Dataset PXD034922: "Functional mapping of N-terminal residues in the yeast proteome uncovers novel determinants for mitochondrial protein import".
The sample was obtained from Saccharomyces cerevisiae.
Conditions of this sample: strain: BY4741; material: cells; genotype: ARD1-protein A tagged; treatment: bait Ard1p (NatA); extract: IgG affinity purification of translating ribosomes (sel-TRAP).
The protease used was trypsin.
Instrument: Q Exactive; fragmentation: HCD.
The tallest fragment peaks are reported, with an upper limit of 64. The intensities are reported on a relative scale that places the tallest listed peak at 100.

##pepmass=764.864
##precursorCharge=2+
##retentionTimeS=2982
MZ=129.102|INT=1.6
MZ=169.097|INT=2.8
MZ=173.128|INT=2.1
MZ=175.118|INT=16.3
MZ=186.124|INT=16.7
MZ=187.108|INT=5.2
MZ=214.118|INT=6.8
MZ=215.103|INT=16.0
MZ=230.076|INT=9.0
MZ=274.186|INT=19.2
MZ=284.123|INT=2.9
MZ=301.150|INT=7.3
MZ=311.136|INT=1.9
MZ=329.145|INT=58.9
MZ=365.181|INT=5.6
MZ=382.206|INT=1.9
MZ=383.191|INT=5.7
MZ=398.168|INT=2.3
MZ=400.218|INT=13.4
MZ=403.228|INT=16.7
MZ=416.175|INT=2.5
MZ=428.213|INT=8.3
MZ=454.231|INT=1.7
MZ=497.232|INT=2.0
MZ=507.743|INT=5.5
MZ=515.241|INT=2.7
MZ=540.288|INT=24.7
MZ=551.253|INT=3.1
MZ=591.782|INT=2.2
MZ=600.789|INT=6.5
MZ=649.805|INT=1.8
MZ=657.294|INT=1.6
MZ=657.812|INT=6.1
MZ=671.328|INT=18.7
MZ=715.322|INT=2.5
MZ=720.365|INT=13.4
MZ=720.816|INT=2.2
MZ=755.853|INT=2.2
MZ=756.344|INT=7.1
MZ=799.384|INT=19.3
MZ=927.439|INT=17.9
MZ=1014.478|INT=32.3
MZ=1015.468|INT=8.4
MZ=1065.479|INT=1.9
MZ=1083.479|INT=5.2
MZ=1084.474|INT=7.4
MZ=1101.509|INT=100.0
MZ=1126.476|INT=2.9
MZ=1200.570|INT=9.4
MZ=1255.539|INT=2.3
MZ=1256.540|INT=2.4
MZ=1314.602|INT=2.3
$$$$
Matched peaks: 175.12 (y1 +R) | 274.19 (y2 +V) | 403.23 (y3 +E) | 540.29 (y4 +H) | 671.33 (y5 +M) | 799.38 (y6 +Q) | 927.44 (y7 +Q) | 1014.48 (y8 +S) | 507.74 (y8 2+) | 1101.51 (y9 +S) | 551.25 (y9 2+) | 1200.57 (y10 +V) | 600.79 (y10 2+) | 1314.60 (y11 +N) | 657.81 (y11 2+) | 715.32 (y12 2+ +D) | 215.10 (b2 +VD) | 329.15 (b3 +N) | 428.21 (b4 +V) | 515.24 (b5 +S) | 1126.48 (b10) | 1255.54 (b11 +E) | 1083.48 (y9-H2O) | 1084.47 (y9-NH3) | 591.78 (y10-H2O 2+) | 311.14 (b3-H2O) | 497.23 (b5-H2O) | 187.11 (a2) | 301.15 (a3) | 400.22 (a4) | 755.85 (prec-H2O 2+) | 756.34 (prec-NH3 2+) | 186.12 (int. NV-CO) | 214.12 (int. NV) | 230.08 (int. DN) | 416.18 (int. DNVS) | 1256.54 (b11 M+1)
Proposed peptide: VDNVSSQQMHEVR (very high)
PTMs: none
Share of listed intensity explained: 90%
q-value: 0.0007
Taxon: Saccharomyces cerevisiae
Neutral mass: 1527.713 Da
Cleavage: one end was not made by the enzyme
Stretches of unproven order: none